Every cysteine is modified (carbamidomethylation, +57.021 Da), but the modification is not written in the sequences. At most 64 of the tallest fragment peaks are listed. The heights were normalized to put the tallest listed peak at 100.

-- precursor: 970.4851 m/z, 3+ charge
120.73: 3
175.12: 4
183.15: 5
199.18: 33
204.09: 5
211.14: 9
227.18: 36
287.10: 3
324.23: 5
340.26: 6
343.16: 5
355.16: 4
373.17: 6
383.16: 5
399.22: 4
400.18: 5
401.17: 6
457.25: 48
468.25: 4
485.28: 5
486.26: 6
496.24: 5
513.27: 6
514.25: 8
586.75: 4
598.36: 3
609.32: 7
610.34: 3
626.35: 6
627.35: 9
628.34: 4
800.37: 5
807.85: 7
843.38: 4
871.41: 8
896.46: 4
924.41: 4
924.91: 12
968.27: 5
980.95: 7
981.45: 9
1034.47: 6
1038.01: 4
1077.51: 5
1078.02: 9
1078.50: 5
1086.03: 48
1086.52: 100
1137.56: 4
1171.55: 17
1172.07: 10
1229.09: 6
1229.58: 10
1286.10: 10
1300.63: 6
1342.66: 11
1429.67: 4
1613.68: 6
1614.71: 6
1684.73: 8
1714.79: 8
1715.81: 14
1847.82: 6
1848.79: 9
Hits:
  IILNDGIPIIYAGQEQHYAGGNDPANR (99%)
Calculated monoisotopic mass: 2908.4468 Da | Precursor mass error: -4.6 ppm | Backbone bonds with an ion: 13 of 26 | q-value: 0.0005 | Observed mass: 2908.433 Da | Specificity: one end was not made by the enzyme | Stretches of unproven order: N4-G6, P8-I9, G13-H17, G20-D23, P24-N26
Assignments:
mz,ion
175.12,y1
457.25,y4
800.37,y8
871.41,y9
1034.47,y10
1613.68,y15
1684.73,y16
1847.82,y17
924.41,y17(2+)
980.95,y18(2+)
1086.03,y20(2+)
227.18,b2
340.26,b3
626.35,b6
1077.51,y20-NH3(2+)
609.32,b6-NH3
199.18,a2
598.36,a6
287.10,internal NDG
343.16,internal LND
400.18,internal LNDG
981.45,y18(2+) isotope
1078.02,y20-NH3(2+) isotope

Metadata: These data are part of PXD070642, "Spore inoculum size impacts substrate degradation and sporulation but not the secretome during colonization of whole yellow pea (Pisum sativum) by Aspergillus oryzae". Species in the dataset: Lathyrus oleraceus and Aspergillus oryzae RIB40. Experimental condition: material: aqueous extract of colonized pea; time: 7 days; medium: whole yellow pea (solid-state fermentation). Digestion protease: trypsin. Analysis was carried out on Orbitrap Exploris 480.